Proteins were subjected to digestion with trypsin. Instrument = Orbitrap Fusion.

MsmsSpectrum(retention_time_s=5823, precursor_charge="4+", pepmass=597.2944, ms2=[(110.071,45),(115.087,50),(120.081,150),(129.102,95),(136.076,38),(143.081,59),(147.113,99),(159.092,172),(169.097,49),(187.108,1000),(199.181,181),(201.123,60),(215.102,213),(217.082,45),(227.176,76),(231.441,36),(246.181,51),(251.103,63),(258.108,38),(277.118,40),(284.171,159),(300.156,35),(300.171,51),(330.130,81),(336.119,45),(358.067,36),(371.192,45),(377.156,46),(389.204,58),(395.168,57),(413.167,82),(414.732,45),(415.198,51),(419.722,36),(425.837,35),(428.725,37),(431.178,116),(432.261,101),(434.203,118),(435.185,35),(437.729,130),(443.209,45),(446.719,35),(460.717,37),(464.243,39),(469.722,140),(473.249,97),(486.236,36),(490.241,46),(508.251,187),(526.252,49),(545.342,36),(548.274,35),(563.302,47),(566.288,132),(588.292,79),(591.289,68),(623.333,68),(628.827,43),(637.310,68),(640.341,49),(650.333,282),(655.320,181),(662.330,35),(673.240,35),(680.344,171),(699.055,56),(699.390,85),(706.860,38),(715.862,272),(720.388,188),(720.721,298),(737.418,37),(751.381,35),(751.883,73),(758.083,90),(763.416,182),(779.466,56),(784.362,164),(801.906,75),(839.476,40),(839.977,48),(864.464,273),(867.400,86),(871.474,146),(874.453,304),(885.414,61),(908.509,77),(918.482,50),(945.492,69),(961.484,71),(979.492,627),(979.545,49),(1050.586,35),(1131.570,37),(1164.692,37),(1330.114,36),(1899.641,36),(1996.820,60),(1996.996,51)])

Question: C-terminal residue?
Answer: It is lysine (K).

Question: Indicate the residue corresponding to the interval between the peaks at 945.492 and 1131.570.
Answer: For a gap of 186.078, the match is tryptophan (W), with residue mass 186.079.

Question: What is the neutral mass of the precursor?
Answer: That works out to 2385.148 Da: (m/z − 1.00728) × 4.

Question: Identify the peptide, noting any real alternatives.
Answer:
* EHGALFETAADLWAPHAVADHK | 99%

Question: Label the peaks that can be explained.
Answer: {"y1 +K": 147.113, "y2 +H": 284.171, "y6": 640.341, "y7^2 +H": 389.204, "y8 +P": 874.453, "y8^2": 437.729, "y9 +A": 945.492, "y9^2": 473.249, "y10 +W": 1131.570, "y10^2": 566.288, "y12^2 +DL": 680.344, "y13^2 +A": 715.862, "y14^2 +A": 751.381, "y15^2 +T": 801.906, "b4": 395.168, "b5 +L": 508.251, "b6 +F": 655.320, "b7 +E": 784.362, "b8 +T": 885.414, "b8^2": 443.209, "y1-H2O": 129.102, "y8-H2O^2": 428.725, "y9-H2O^2": 464.243, "y13-H2O^2": 706.860, "b4-H2O": 377.156, "b5-H2O": 490.241, "b6-H2O": 637.310, "b8-H2O": 867.400, "b8-H2O^2": 434.203, "b9-H2O^2": 469.722, "internal AAD": 258.108, "internal ADL": 300.156, "internal AADL": 371.192, "internal DLW": 415.198, "internal ADLW": 486.236, "internal PHAVAD": 591.289, "imm H": 110.071, "imm F": 120.081, "imm W": 159.092}

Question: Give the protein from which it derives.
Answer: DJ-1/PfpI domain-containing protein (CHLRE_01g004900v5, A0A2K3E4Y8), residues 183 to 204.

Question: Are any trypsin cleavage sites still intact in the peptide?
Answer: There are none.

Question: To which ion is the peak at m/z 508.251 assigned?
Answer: That's b5 at m/z 508.251, in other words the first 5 residues (EHGAL), charge 1+.